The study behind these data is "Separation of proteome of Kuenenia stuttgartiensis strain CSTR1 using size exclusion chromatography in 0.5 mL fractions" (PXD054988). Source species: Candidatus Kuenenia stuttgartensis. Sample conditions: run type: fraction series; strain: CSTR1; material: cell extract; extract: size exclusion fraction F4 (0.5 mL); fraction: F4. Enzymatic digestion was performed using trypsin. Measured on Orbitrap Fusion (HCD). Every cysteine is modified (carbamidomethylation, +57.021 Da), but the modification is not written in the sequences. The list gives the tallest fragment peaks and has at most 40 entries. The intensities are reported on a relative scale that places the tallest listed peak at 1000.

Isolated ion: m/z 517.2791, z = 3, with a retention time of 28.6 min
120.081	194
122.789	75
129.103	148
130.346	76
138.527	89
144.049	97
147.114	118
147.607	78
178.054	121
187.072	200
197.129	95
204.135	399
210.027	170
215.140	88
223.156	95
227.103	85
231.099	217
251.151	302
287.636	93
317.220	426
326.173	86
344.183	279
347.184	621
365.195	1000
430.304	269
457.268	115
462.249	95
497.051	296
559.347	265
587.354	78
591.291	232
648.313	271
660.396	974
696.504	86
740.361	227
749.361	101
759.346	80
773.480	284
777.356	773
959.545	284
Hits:
  HLNPEGEITEILGK, probability 0.99
PTMs: none | Elemental formula: C68H112N18O23 | Precursor mass error: +0.5 ppm | Bond coverage: 12 of 13 | Neutral mass: 1548.815 Da | Order not fixed by the main ion series: H1-L2
Matched peaks:
120.081	194 "?"
122.789	75 "?"
129.103	148 "y1-H2O"
130.346	76 "?"
138.527	89 "?"
144.049	97 "?"
147.114	118 "y1"
147.607	78 "?"
178.054	121 "?"
187.072	200 "int EG"
197.129	95 "int IT-H2O"
204.135	399 "y2"
210.027	170 "?"
215.140	88 "int IT"
223.156	95 "a2"
227.103	85 "int PE"
231.099	217 "int TE"
251.151	302 "b2"
287.636	93 "b5-NH3++"
317.220	426 "y3"
326.173	86 "int EIT-H2O"
344.183	279 "int EIT"
347.184	621 "b3-H2O"
365.195	1000 "b3"
430.304	269 "y4"
457.268	115 "int ITEI"
462.249	95 "b4"
497.051	296 "?"
559.347	265 "y5"
587.354	78 "?"
591.291	232 "b5"
648.313	271 "b6"
660.396	974 "y6"
696.504	86 "?"
740.361	227 "?"
749.361	101 "a7"
759.346	80 "b7-H2O"
773.480	284 "y7"
777.356	773 "b7"
959.545	284 "y9"